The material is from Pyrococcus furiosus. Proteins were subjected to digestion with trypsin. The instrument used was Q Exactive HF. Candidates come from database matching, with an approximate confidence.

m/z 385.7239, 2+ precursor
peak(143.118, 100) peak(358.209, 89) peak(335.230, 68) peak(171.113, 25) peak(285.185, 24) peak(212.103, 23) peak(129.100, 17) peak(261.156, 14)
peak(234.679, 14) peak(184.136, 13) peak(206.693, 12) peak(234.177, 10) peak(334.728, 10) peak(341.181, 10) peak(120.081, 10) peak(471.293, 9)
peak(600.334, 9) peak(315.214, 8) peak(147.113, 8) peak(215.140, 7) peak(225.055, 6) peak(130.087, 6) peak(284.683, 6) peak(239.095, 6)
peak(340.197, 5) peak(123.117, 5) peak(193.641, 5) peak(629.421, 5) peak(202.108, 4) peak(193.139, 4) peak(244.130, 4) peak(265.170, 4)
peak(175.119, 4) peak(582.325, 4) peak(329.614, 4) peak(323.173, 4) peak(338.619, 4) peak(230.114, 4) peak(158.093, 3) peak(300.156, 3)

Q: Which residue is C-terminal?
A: Lysine, written K.

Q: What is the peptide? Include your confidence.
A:
1) AVEIPNK - high

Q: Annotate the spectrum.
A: 143.118 -> a2; 358.209 -> y3; 171.113 -> b2; 212.103 -> int(PN); 261.156 -> y2; 341.181 -> y3-NH3; 471.293 -> y4; 600.334 -> y5; 147.113 -> y1; 130.087 -> y1-NH3; 340.197 -> y3-H2O; 244.130 -> y2-NH3; 582.325 -> y5-H2O; 300.156 -> b3

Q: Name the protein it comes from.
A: Large ribosomal subunit protein uL5 (rpl5, Q8U012), residues 2 to 8.

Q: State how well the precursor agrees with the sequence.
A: The deviation from the calculated m/z of 385.7240 is -0.2 ppm.

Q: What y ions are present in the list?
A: y1, y2, y3, y4 and y5.

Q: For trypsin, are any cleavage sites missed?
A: It has none.